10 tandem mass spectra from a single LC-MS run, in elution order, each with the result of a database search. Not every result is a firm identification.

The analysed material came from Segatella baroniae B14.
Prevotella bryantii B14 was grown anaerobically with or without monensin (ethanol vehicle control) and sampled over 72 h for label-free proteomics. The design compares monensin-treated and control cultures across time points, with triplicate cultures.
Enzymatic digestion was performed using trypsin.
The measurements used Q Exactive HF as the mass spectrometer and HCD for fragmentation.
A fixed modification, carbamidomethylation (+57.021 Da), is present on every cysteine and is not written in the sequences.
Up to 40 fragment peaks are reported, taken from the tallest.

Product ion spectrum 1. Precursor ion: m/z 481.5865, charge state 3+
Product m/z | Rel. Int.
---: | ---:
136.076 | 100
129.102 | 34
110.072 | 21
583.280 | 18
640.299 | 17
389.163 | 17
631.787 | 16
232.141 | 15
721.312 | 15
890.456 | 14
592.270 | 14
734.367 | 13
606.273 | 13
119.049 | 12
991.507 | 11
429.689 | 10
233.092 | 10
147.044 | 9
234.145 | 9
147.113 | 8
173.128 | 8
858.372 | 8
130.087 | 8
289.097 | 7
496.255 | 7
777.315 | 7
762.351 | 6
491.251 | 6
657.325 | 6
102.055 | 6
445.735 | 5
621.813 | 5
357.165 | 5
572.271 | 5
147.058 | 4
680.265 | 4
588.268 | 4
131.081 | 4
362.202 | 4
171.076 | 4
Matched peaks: 232.141 y2 +GR | 592.270 y6 | 721.312 y7 +E | 858.372 y8 +H | 429.689 y8++ | 572.271 y11++ +ATL | 621.813 y12++ +V | 657.325 y13++ +A | 102.055 immonium E | 110.072 immonium H
Proposed sequence: KAVATLHEGSTDGR via the M+1 peak (confidence 99%)
Calculated mass: 1440.7321 Da
Intensity explained: 21%
Bond coverage: 7 of 13
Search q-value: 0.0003
Taxon: Segatella baroniae
Order not fixed by the main ion series: A4-L6, G9-D12, G13-R14

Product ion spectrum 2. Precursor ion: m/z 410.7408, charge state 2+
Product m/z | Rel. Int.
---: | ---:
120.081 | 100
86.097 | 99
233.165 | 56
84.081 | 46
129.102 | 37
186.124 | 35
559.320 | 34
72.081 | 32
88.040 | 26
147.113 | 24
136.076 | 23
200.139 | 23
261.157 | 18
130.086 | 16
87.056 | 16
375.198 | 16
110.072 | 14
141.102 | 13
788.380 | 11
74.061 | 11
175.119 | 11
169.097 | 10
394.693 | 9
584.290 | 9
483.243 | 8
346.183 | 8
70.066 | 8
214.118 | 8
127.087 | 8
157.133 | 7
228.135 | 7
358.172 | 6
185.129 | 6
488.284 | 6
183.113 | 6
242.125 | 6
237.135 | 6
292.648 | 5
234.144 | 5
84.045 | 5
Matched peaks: 147.113 y1 +K | 375.198 y3 +NN | 488.284 y4 +I | 261.157 b2 +FI | 559.320 b5 +AIN | 129.102 y1-H2O | 130.086 y1-NH3 | 358.172 y3-NH3 | 233.165 a2 | 157.133 int. IA-CO | 185.129 int. IA | 200.139 int. IN-CO | 228.135 int. IN | 84.081 immonium K-NH3 | 86.097 immonium L/I | 87.056 immonium N | 120.081 immonium F
Proposed sequence: FIAINNK via the M+1 peak (confidence 98%)
Calculated mass: 818.4650 Da
Intensity explained: 65%
Bond coverage: 5 of 6
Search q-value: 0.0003
Taxon: Segatella baroniae
Order not fixed by the main ion series: F1-I2

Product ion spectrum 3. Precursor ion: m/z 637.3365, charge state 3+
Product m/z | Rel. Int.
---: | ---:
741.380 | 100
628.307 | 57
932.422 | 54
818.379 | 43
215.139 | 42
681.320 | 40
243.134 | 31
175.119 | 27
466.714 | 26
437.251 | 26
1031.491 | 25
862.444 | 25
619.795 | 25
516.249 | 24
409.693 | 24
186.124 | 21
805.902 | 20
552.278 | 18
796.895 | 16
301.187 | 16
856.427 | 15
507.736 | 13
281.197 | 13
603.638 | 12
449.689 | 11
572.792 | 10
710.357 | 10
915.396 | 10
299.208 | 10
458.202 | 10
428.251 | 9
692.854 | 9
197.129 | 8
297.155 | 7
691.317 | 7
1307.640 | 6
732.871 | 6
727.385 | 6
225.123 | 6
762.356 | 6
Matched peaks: 175.119 y1 +R | 727.385 y6 | 692.854 y12++ | 741.380 y13++ +P | 805.902 y14++ +E | 862.444 y15++ +I | 186.124 b2 +GK | 299.208 b3 +I | 428.251 b4 +E | 710.357 y6-NH3 | 732.871 y13-NH3++ | 796.895 y14-H2O++ | 281.197 b3-H2O
Proposed sequence: GKIEPGCEVIVPSRPDR via the M+1 peak (confidence 90%)
Calculated mass: 1907.9887 Da
Intensity explained: 32%
Bond coverage: 6 of 16
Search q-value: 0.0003
Taxon: Segatella baroniae
Order not fixed by the main ion series: G1-K2, G6-V11, P12-D16

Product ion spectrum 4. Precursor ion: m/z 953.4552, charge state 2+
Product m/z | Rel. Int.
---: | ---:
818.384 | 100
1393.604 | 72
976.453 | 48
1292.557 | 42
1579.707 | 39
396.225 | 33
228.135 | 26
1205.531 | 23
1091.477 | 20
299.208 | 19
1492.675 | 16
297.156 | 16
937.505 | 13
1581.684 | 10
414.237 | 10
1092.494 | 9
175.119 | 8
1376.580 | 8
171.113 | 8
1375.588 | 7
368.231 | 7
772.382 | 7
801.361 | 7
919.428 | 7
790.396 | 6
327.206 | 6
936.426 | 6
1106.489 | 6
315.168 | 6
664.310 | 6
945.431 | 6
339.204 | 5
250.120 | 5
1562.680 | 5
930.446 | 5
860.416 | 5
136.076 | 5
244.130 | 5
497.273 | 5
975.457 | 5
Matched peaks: 175.119 y1 +R | 664.310 y6 | 818.384 y8 +PG | 919.428 y9 +T | 976.453 y10 +G | 1091.477 y11 +D | 1205.531 y12 +N | 1292.557 y13 +S | 1393.604 y14 +T | 1492.675 y15 +V | 1579.707 y16 +S | 171.113 b2 +VA | 228.135 b3 +G | 327.206 b4 +V | 414.237 b5 +S | 801.361 y8-NH3 | 1375.588 y14-H2O | 1376.580 y14-NH3 | 1562.680 y16-NH3 | 396.225 b5-H2O | 299.208 a4 | 244.130 int. GVS | 315.168 int. AGVS
Proposed sequence: VAGVSVTSNDGTPGGAT(fo)TMR (confidence 45%); or VAGVSVTSNDGTPGGATT(fo)MR (confidence 45%)
The peaks do not settle the modification site.
Taxon: Segatella baroniae

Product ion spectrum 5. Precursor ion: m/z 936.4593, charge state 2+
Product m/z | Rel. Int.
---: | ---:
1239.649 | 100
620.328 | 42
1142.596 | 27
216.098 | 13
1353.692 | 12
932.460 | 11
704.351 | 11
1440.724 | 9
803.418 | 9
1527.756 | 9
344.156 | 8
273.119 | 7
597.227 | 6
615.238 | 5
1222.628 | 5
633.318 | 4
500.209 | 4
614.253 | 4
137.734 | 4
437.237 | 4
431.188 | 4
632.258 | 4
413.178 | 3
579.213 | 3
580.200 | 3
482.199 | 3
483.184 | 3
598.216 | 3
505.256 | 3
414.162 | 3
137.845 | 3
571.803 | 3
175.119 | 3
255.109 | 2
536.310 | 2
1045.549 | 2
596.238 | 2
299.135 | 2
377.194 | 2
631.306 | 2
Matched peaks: 175.119 y1 +R | 377.194 y3 +MA | 505.256 y4 +Q | 633.318 y5 +Q | 704.351 y6 +A | 803.418 y7 +V | 932.460 y8 +E | 1045.549 y9 +I | 1142.596 y10 +P | 571.803 y10++ | 1239.649 y11 +P | 620.328 y11++ | 1353.692 y12 +N | 1440.724 y13 +S | 1527.756 y14 +S | 216.098 b2 +NT | 273.119 b3 +G | 344.156 b4 +A | 431.188 b5 +S | 632.258 b7 +SN | 1222.628 y11-NH3 | 255.109 b3-H2O | 413.178 b5-H2O | 414.162 b5-NH3 | 500.209 b6-H2O | 614.253 b7-H2O | 615.238 b7-NH3 | 299.135 int. SNP | 437.237 int. PPIE | 536.310 int. PPIEV
Proposed sequence: NTGASSNPPIEVAQQMAR via the M+1 peak (confidence 99%)
Calculated mass: 1869.9003 Da
Intensity explained: 91%
Bond coverage: 15 of 17
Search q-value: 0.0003
Taxon: Segatella baroniae
Order not fixed by the main ion series: N1-T2, M16-A17

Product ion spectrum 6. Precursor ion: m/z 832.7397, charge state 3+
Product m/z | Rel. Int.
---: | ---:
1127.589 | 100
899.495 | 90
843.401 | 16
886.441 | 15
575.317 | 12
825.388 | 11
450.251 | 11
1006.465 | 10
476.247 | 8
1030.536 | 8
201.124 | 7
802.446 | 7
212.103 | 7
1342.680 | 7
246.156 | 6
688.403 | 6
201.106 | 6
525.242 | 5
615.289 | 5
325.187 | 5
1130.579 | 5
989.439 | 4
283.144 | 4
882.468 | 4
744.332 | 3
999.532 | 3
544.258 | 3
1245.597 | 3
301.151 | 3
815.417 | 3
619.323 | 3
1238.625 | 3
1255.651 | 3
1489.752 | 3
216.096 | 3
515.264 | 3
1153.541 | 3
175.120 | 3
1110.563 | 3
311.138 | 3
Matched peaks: 175.120 y1 +R | 246.156 y2 +A | 476.247 y4 +TE | 575.317 y5 +V | 688.403 y6 +I | 802.446 y7 +N | 899.495 y8 +P | 450.251 y8++ | 1030.536 y9 +M | 1127.589 y10 +P | 1255.651 y11 +Q | 1342.680 y12 +S | 1489.752 y13 +F | 744.332 b7 | 843.401 b8 +V | 1006.465 b9 +Y | 1153.541 b10 +F | 882.468 y8-NH3 | 1110.563 y10-NH3 | 1238.625 y11-NH3 | 619.323 y11-H2O++ | 525.242 b5-H2O | 825.388 b8-H2O | 989.439 b9-NH3 | 201.124 a2 | 212.103 int. PN | 216.096 int. SQ | 283.144 int. YF-CO | 301.151 int. SNV | 311.138 int. YF | 325.187 int. PNI
Proposed sequence: EVAGWSNVYFSQPMPNIVTEAR via the M+1 peak (confidence 99%)
Calculated mass: 2494.1951 Da
Intensity explained: 89%
Bond coverage: 14 of 21
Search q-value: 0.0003
Taxon: Segatella baroniae
Order not fixed by the main ion series: E1-N7, T19-E20

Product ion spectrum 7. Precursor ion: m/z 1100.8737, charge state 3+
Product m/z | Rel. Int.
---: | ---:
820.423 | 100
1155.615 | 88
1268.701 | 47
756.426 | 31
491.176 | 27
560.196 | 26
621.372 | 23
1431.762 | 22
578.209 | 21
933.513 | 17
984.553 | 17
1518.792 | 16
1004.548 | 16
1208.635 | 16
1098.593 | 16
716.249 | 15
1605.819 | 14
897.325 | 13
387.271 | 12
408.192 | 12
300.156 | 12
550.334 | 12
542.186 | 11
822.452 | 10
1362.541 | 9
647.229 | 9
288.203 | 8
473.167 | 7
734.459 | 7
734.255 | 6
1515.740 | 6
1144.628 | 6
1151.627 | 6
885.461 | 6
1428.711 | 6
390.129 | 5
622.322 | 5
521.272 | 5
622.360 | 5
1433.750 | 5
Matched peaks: 408.192 y3 +M(ox)NK | 521.272 y4 +I | 622.322 y5 +T | 820.423 y7 +PT | 933.513 y8 +I | 1004.548 y9 +A | 1151.627 y10 +F | 1208.635 y11 +G | 1428.711 y13 +GY | 1515.740 y14 +S | 300.156 b3 +GEL | 885.461 b9 | 756.426 y7-CH4SO
Proposed sequence: GELVGINAMLYSQTGSYSGYGFAIPTTIM(ox)NK via the M+1 peak (confidence 90%)
Calculated mass: 3298.5890 Da
Intensity explained: 34%
Bond coverage: 12 of 30
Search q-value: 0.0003
Taxon: Segatella baroniae
Order not fixed by the main ion series: G1-L3, V4-M9, L10-Y17, G19-Y20, P25-T26, M29-K31

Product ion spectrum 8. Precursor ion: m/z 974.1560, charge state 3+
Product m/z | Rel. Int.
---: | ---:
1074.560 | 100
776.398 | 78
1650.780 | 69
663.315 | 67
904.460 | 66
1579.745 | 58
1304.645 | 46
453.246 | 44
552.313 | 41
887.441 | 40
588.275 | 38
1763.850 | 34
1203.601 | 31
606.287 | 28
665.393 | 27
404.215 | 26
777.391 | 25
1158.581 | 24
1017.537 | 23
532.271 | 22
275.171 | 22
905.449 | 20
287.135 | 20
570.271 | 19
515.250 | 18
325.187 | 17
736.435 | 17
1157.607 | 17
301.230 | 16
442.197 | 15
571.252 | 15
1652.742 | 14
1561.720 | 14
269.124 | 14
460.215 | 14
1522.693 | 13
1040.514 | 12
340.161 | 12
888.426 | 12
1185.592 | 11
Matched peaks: 275.171 y3 +GAK | 404.215 y4 +E | 532.271 y5 +Q | 663.315 y6 +M | 776.398 y7 +L | 904.460 y8 +Q | 1017.537 y9 +L | 1074.560 y10 +G | 1203.601 y11 +E | 1304.645 y12 +T | 1579.745 y14 +GW(diox) | 1650.780 y15 +A | 1763.850 y16 +I | 287.135 b3 +GQT | 606.287 b6 +ATF | 1157.607 b11 | 515.250 y5-NH3 | 1185.592 y11-H2O | 1561.720 y14-H2O | 269.124 b3-H2O | 340.161 b4-H2O | 442.197 b5-NH3 | 588.275 b6-H2O | 1040.514 b10-H2O | 325.187 int. PLN | 453.246 int. PLNQ | 460.215 int. IAGW(diox) | 552.313 int. PLNQV | 665.393 int. PLNQVI
Proposed sequence: GQTATFPLNQVIAGW(diox)TEGLQLMQEGAK (confidence 90%)
Calculated mass: 2919.4437 Da
Precursor mass error: +0.9 ppm
Intensity explained: 82%
Bond coverage: 15 of 26
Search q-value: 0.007
Taxon: Segatella baroniae
Order not fixed by the main ion series: G1-T3, A4-F6, P7-V11, G14-W15, G25-K27

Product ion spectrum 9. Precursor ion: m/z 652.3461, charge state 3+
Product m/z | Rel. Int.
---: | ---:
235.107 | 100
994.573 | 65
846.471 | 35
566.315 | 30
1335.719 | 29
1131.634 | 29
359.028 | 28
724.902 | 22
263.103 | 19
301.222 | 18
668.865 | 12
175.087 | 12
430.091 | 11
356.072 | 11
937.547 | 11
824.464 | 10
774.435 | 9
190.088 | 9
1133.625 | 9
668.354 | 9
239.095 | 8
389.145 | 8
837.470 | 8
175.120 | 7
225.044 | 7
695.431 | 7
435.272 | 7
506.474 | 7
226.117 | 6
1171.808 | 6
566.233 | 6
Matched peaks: 175.120 y1 +R | 435.272 y3 +LF | 695.431 y5 +FI | 824.464 y6 +E | 937.547 y7 +L | 994.573 y8 +G | 1131.634 y9 +H | 566.315 y9++ | 1335.719 y11 +GF | 668.354 y11++ | 724.902 y12++ +L | 774.435 y13++ +V | 846.471 y15++ +GS | 263.103 b2 +DF | 837.470 y15-H2O++ | 389.145 b4-H2O | 235.107 a2
Proposed sequence: DFGSVLGFHGLEFILFR via the M+1 peak (confidence 99%)
Calculated mass: 1953.0149 Da
Intensity explained: 73%
Bond coverage: 11 of 16
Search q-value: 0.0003
Taxon: Segatella baroniae
Order not fixed by the main ion series: D1-F2, G3-S4, G7-F8, F13-I14, L15-F16

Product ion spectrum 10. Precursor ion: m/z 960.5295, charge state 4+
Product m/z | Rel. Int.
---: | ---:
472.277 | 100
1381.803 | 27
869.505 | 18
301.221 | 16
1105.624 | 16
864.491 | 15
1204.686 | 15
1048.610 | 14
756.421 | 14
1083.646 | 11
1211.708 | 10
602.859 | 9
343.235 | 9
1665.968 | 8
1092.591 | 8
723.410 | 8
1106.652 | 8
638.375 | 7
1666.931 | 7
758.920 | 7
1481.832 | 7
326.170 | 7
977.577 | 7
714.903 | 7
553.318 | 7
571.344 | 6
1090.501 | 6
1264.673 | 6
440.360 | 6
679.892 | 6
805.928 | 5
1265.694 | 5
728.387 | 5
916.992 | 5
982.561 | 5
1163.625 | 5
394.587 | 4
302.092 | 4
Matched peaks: 472.277 y4 | 571.344 y5 +V | 756.421 y7 +NA | 869.505 y8 +L | 1083.646 y10 +TL | 1211.708 y11 +Q | 1381.803 y13 +GI | 1665.968 y16 +GQV | 864.491 b9 | 977.577 b10 +I | 1048.610 b11 +A | 1105.624 b12 +G | 553.318 b12++ | 1204.686 b13 +V | 602.859 b13++ | 638.375 b14++ +A | 679.892 b15-H2O++ | 723.410 b16-H2O++ | 758.920 b17-H2O++ | 916.992 b21-H2O++ | 326.170 int. VPE
Proposed sequence: IHIIATGGTIAGVATSAASSAYSAGQVGIQTLLNAVPEVK via the M+2 peak (confidence 85%)
Calculated mass: 3836.0684 Da
Intensity explained: 74%
Bond coverage: 14 of 39
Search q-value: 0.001
Taxon: Segatella baroniae
Order not fixed by the main ion series: I1-T9, T15-A24, G25-V27, G28-I29, T31-L32, N34-A35, P37-K40